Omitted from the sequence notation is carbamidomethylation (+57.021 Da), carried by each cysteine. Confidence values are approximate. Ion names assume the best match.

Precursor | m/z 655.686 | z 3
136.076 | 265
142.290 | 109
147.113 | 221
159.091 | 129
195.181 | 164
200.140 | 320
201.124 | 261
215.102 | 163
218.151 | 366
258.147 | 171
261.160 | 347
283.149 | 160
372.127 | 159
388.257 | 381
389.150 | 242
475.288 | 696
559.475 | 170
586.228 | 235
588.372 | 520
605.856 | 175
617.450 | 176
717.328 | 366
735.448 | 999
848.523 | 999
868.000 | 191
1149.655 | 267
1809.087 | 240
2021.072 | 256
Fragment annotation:
y1: 147.113
y2: 218.151
y4: 388.257
y5: 475.288
y6: 588.372
y7: 735.448
y8: 848.523
y11: 1149.655
b3: 389.150
b6: 717.328
y2-H2O: 200.140
y2-NH3: 201.124
b3-NH3: 372.127
b5-H2O: 586.228
int(VD): 215.102
int(LSG): 258.147
int(LF): 261.160
Likeliest peptide: QEMQSLVDSVLFLSGLAK (high)
Modified residues: none
Formula: C87H145N21O28S
Calculated monoisotopic mass: 1964.0289 Da
Explained intensity: 77%
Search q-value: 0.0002
Precursor neutral mass: 1964.036 Da

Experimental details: Proteolysis: trypsin. Fragmentation | HCD.